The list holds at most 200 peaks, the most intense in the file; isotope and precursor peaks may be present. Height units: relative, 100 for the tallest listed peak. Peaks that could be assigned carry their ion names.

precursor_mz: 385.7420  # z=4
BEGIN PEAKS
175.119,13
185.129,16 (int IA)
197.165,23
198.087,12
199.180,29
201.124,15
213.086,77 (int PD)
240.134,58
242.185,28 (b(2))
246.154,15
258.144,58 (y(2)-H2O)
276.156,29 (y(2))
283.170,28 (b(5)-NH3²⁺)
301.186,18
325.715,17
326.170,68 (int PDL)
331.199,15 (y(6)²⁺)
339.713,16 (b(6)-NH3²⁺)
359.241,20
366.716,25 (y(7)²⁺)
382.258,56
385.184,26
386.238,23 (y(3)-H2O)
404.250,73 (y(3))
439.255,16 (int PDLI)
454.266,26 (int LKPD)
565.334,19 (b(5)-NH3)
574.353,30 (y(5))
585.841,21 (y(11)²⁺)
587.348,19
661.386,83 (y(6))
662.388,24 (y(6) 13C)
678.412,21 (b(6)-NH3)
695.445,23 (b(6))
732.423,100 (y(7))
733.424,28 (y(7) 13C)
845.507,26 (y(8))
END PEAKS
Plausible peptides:
1. KLKPDLIASGIKEK (confidence 99%)
Modifications: none | Chemical formula: C70H126N18O20 | Precursor error: -0.4 ppm | Observed mass: 1538.939 Da

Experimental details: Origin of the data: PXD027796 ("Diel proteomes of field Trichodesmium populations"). Conditions of this sample: organism: Trichodesmium; material: colonies of mixed morphology; setting: open ocean surface, subtropical Atlantic; extract: SDS protein extract, tryptic digest. Digestion: trypsin. For these measurements the instrument was Q Exactive HF.